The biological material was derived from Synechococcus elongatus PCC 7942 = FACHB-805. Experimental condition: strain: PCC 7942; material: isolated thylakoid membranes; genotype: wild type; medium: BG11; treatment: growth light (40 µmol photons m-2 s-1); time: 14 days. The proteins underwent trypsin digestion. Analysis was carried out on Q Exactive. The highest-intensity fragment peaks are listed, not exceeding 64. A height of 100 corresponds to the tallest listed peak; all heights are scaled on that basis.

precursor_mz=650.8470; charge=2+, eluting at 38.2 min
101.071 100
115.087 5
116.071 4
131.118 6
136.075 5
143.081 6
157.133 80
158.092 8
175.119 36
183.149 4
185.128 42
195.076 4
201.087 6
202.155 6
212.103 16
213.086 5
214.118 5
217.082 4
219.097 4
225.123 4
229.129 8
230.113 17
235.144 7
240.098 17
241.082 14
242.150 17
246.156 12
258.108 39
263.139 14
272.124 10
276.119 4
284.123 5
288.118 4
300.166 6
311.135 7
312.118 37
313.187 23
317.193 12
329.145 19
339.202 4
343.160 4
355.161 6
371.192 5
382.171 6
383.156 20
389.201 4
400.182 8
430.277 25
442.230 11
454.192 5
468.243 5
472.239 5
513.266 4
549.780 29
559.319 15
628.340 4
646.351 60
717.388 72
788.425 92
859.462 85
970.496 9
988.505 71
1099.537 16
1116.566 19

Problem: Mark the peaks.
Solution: 101.071: Q immonium; 788.425: y8; 859.462: y9; 157.133: a2; 717.388: y7; 988.505: y10; 646.351: y6; 185.128: b2; 258.108: int(QE); 175.119: y1; 549.780: y11-H2O²⁺; 430.277: y4; 313.187: b3; 1116.566: y11; 329.145: int(QEA); 230.113: int(AAS); 242.150: int(LQ); 240.098: int(QE-H2O); 212.103: int(AAS-H2O); 1099.537: y11-NH3; 559.319: y5; 246.156: y2; 317.193: y3; 442.230: b4; 272.124: int(EAA); 970.496: y10-H2O; 400.182: int(QEAA); 229.129: y2-NH3; 158.092: y1-NH3; 311.135: int(QEA-H2O); 201.087: int(EA); 143.081: int(AA); 300.166: y3-NH3; 371.192: int(LQE); 115.087: int(AA-CO); 214.118: int(AAA); 513.266: b5; 288.118: int(ASE); 343.160: int(EAAA); 217.082: int(SE); 628.340: y6-H2O

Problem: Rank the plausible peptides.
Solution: ALQEAAASELAAR
Reliability: very high